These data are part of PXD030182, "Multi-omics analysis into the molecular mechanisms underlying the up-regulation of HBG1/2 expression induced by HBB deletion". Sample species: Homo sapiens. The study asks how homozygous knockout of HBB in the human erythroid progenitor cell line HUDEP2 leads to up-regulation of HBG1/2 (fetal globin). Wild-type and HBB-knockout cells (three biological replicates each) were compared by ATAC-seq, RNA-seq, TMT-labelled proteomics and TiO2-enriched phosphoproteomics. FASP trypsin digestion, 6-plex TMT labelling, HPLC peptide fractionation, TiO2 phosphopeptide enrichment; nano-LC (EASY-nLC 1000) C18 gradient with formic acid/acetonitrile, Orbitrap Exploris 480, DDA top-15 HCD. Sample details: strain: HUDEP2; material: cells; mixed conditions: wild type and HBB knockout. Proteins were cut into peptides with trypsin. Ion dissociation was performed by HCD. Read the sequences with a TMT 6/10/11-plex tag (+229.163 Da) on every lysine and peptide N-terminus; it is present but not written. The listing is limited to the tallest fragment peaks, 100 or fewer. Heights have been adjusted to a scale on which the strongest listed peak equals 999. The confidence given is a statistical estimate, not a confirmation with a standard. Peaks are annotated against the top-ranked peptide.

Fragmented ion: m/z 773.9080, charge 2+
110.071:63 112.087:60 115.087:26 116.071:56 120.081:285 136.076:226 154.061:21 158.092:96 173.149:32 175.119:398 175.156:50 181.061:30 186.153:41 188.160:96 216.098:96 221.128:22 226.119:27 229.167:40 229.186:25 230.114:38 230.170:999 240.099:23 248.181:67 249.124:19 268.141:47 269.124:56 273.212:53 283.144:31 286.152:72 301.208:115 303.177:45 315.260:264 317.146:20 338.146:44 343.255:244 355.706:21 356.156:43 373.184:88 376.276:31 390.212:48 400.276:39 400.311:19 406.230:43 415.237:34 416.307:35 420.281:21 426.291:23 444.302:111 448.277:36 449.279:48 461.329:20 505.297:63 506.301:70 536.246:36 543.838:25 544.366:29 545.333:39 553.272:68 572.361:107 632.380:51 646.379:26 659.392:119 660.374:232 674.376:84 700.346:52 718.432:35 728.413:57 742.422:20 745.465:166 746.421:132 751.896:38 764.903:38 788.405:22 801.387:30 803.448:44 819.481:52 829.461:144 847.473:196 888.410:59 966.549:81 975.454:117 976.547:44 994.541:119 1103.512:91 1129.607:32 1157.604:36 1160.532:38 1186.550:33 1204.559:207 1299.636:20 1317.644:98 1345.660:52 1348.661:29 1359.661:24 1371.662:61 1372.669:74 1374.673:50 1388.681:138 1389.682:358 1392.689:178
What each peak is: cleaved tag (230.170), y1 (175.119), imm F (120.081), a1 (315.260), b1 (343.255), imm Y (136.076), y10 (1204.559), b6 (847.473), b6-H2O (829.461), b5 (746.421), b4 (659.392), b7 (994.541), y8 (975.454), b2 (444.302), b3 (572.361), internal QS (216.098), y1-NH3 (158.092), y9 (1103.512), y3-NH3 (373.184), a7 (966.549), y2-NH3 (286.152), y4 (553.272), imm R-NH3 (112.087), b5-H2O (728.413), y5 (700.346), a6 (819.481), y3 (390.212), y2 (303.177), prec-H2O++ (764.903), internal TQ (230.114), b8 (1157.604), y4-NH3 (536.246), a2 (416.307), a5 (718.432), y10-H2O (1186.550), a8 (1129.607), y6 (801.387), a3 (544.366), b2-H2O (426.291), internal TF-CO (221.128), internal TQS (317.146), internal TF (249.124)
Assignment: LTQSSTFYSQR 0.99
Modifications: only the fixed ones
Elemental formula: C65[13C]4H108N17[15N]O22
Calculated monoisotopic mass: 1545.7990 Da
Cleavages seen: 10 of 10
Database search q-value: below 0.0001
Organism: Homo sapiens
Precursor neutral mass: 1545.801 Da
Residues the ladder does not order: none